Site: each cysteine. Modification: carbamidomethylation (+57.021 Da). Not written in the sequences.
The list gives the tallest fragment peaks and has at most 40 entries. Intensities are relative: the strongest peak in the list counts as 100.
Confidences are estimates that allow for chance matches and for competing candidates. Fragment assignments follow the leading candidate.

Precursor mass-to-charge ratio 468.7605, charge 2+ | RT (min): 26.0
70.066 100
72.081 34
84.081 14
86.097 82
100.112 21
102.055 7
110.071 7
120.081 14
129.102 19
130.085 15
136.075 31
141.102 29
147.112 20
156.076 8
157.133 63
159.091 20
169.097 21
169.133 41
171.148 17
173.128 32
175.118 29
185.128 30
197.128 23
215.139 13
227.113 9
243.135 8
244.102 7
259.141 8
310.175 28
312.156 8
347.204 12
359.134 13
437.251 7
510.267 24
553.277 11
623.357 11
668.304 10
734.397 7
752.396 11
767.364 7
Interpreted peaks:
175.118 → y1+ +R
347.204 → y3+ +AT
510.267 → y4+ +Y
623.357 → y5+ +I
752.396 → y6+ +E
185.128 → b2+ +AL
259.141 → y2-NH3+
157.133 → a2+
86.097 → imm(L/I)
102.055 → imm(E)
136.075 → imm(Y)
Candidate peptides:
1. ALEIYATR (99%)
Mods: none; Chemical formula: C42H69N11O13; Calculated monoisotopic mass: 935.5076 Da; Mass error: -1.3 ppm; Bonds covered: 5 of 7; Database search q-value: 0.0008; Protein: Kinesin light chain 2 (Klc2, O88448); Position in protein: 349-356; Order not fixed by the main ion series: A1-L2, A6-T7

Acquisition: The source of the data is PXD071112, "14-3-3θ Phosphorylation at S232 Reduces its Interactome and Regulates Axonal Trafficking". Organism(s): Mus musculus. Conditions of this sample: material: cerebral cortex; genotype: 14-3-3θ S232A knock-in; sex: male; time: 3 months of age; extract: anti-14-3-3θ immunoprecipitation. Digested with trypsin. Acquisition: HCD on LTQ Orbitrap Velos.